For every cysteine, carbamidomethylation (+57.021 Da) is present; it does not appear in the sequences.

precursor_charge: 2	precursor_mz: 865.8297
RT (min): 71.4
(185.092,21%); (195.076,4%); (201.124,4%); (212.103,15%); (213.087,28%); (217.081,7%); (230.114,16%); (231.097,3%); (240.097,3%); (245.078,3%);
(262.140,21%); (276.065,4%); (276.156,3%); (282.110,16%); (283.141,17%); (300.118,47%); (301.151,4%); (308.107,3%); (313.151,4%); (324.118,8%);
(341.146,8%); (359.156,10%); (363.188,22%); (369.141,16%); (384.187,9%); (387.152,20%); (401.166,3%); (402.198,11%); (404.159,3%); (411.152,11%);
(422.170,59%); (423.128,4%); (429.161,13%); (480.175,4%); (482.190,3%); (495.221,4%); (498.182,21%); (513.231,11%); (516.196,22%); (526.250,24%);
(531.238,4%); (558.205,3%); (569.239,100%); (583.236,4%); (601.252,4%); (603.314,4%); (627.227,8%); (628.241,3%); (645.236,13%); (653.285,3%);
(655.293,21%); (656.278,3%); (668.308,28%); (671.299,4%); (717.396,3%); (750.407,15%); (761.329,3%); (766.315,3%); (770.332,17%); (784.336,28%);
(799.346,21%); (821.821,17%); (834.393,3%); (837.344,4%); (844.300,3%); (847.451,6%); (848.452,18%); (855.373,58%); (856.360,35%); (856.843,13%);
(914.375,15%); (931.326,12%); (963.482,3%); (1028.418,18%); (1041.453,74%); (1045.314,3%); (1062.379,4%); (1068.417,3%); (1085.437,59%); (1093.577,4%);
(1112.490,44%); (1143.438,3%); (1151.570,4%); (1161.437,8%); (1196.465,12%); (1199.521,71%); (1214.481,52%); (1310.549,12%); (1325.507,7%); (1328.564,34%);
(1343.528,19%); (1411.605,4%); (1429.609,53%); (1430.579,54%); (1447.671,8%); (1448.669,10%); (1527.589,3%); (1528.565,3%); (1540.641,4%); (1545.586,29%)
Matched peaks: 262.140 (y2 +DK) | 422.170 (y3 +C) | 569.239 (y4 +F) | 668.308 (y5 +V) | 799.346 (y6 +M) | 914.375 (y7 +D) | 1028.418 (y8 +N) | 1085.437 (y9 +G) | 1214.481 (y10 +E) | 1343.528 (y11 +E) | 1545.586 (y13 +DS) | 821.821 (y14++ +P) | 185.092 (b2 +SP) | 300.118 (b3 +D) | 387.152 (b4 +S) | 516.196 (b5 +E) | 645.236 (b6 +E) | 931.326 (b9 +GND) | 1161.437 (b11 +MV) | 404.159 (y3-H2O) | 1068.417 (y9-NH3) | 1196.465 (y10-H2O) | 1325.507 (y11-H2O) | 1528.565 (y13-NH3) | 282.110 (b3-H2O) | 369.141 (b4-H2O) | 498.182 (b5-H2O) | 627.227 (b6-H2O) | 359.156 (a4) | 213.087 (int(PD)) | 217.081 (int(SE)) | 276.065 (int(CD)) | 308.107 (int(FC)) | 429.161 (int(PDSE)) | 558.205 (int(PDSEE))
Rank 1: SPDSEEGNDMVFCDK selected as M+1 (confidence 90%)
Modifications: only the fixed ones; Calculated monoisotopic mass: 1728.6607 Da; Backbone bonds with an ion: 13 of 14; Protein: Protein Jade-3 (JADE3, Q92613); Residues: 208-222; Precursor neutral mass: 1729.645 Da (M+1 peak); Order not fixed by the main ion series: D14-K15

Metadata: The sample under study is from Homo sapiens. Sample details: run type: fraction series; material: cell lysate tryptic digest; method: 2D SCX-RP UHPLC-MS/MS, long gradients; fraction: SCX 10 mM salt step. The proteins had been digested by trypsin. Fragmentation type: HCD.